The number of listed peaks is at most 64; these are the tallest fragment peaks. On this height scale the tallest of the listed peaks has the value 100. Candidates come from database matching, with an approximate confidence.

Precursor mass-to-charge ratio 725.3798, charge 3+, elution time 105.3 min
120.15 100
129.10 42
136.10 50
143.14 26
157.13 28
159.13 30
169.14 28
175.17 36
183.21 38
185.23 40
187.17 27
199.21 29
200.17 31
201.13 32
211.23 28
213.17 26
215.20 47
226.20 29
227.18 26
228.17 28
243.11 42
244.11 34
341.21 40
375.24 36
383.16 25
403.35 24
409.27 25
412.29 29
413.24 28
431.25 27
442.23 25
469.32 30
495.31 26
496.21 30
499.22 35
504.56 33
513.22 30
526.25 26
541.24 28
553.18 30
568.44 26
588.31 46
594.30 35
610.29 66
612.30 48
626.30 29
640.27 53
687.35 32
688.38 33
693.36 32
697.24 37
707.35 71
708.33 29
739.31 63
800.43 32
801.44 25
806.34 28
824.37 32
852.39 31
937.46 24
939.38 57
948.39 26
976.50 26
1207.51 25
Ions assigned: 553.18 -> y5, 640.27 -> y6, 739.31 -> y7, 852.39 -> y8, 939.38 -> y9, 228.17 -> b4++, 824.37 -> b7, 937.46 -> b8, 129.10 -> y1-H2O, 806.34 -> b7-H2O, 199.21 -> a2, 120.15 -> imm. F
Candidate sequences:
1. EPMPQQLIAAGVSLVSFSGDK (prob. 90%)
Chemical formula: C96H156N24O31S | Share of listed intensity explained: 23% | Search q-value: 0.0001 | Neutral mass: 2173.118 Da

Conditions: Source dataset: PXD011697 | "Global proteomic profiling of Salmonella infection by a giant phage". The sample comes from Salmonella phage SPN3US. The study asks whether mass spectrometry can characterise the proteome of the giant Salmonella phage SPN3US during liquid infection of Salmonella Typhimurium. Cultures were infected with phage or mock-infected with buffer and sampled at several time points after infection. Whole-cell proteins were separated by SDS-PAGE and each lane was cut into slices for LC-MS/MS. Sample details: material: cells; medium: M9CA medium with glucose. The protease here was trypsin. Instrument of acquisition: Orbitrap Fusion Lumos. Fragment masses are of low resolution, good to about 0.5 m/z.